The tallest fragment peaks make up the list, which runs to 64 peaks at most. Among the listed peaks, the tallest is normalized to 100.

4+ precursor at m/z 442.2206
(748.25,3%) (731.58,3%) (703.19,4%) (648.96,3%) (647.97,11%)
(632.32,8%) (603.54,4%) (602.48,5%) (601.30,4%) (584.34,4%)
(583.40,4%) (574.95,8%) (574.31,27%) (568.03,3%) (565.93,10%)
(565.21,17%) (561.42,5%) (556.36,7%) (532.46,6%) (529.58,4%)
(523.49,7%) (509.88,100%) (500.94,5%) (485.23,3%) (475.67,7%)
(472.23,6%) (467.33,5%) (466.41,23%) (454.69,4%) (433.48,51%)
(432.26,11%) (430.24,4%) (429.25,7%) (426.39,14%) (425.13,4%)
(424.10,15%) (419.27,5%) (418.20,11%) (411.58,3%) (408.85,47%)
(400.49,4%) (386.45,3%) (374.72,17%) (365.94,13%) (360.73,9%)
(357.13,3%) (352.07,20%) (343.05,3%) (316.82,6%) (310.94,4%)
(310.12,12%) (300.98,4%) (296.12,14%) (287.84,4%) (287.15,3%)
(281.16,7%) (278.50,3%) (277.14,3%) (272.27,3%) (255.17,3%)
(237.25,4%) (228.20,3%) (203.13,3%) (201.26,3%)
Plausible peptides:
* K(+6)HEAFESDLAAHQDR(+6) | very strong
Formula: C62[13C]12H112N24O26; Intensity explained: 55%; Cleavages seen: 9 of 14; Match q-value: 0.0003
Annotated peaks:
m/z 296.12: y2
m/z 310.12: b5++
m/z 352.07: y6++
m/z 374.72: b6++
m/z 408.85: y7++
m/z 418.20: b7++
m/z 424.10: y3
m/z 425.13: y3 M+1
m/z 432.26: y11+++
m/z 466.41: y8++
m/z 472.23: b4
m/z 509.88: y9++
m/z 565.21: y10-H2O++
m/z 574.31: y10++
m/z 632.32: y5
m/z 647.97: y11++

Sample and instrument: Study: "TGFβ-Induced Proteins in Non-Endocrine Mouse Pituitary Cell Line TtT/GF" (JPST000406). The sample analysed here came from Mus musculus. Protease: trypsin. Note that the instrument was LTQ Orbitrap. Fragment tolerance: 0.5 m/z.